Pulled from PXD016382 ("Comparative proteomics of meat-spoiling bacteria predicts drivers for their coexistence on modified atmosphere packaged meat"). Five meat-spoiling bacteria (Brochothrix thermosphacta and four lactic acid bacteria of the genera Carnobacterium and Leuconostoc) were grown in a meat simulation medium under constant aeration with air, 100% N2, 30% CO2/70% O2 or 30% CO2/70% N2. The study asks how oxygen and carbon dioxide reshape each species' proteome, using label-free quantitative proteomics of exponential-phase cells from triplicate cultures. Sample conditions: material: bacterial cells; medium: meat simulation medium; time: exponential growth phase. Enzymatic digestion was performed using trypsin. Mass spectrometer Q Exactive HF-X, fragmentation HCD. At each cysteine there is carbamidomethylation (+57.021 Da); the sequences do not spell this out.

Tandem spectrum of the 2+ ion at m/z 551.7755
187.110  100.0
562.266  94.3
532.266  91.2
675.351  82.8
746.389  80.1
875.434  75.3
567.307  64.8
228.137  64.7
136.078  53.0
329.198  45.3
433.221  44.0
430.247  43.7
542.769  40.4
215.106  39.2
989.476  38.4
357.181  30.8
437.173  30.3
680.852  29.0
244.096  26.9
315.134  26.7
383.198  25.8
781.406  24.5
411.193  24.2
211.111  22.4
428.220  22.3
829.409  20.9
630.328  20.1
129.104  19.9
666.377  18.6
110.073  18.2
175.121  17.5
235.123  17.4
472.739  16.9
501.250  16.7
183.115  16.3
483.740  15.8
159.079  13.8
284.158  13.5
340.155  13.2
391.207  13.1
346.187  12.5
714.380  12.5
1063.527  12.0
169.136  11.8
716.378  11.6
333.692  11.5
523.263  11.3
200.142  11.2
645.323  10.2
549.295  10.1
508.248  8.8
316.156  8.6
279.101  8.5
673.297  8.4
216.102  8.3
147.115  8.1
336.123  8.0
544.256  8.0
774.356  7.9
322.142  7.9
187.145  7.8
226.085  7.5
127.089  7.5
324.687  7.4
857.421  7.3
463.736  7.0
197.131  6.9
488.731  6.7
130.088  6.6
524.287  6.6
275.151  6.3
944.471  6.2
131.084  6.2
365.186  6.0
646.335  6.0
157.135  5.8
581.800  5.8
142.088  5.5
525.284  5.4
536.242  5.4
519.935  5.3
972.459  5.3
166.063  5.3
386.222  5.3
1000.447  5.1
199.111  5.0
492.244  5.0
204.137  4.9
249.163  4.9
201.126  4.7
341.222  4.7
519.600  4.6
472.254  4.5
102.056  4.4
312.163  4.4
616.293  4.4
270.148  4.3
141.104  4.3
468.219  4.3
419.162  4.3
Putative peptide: TGYDVHTPGR 99%
Molecular formula: C47H71N15O16 | Calculated mass: 1101.5203 Da | Intensity explained: 29% | Cleavages seen: 8 of 9 | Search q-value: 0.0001
Fragment ions:
immonium H: 110.073
a2: 131.084
immonium Y: 136.078
b2: 159.079
y1: 175.121
y5-18^2+: 275.151
y5^2+: 284.158
b3: 322.142
y6-18^2+: 324.687
y3: 329.198
y6^2+: 333.692
int. GYD: 336.123
y7^2+: 391.207
b4-18: 419.162
y4: 430.247
b4: 437.173
y8-18^2+: 463.736
y8^2+: 472.739
y9-18^2+: 492.244
y9^2+: 501.250
a5: 508.248
b5: 536.242
precursor-18^2+: 542.769
y5-18: 549.295
y5: 567.307
y6: 666.377
b6: 673.297
b7: 774.356
y7: 781.406
y8: 944.471
Another precursor seems to contribute: INEAIESGNR, 2+, precursor 551.78. Ions: b2 228.137, y3 346.187, b3 357.181, b4 428.220, y4 433.221, y5 562.266, y6 675.351, y7 746.389, y8 875.434, y9 989.476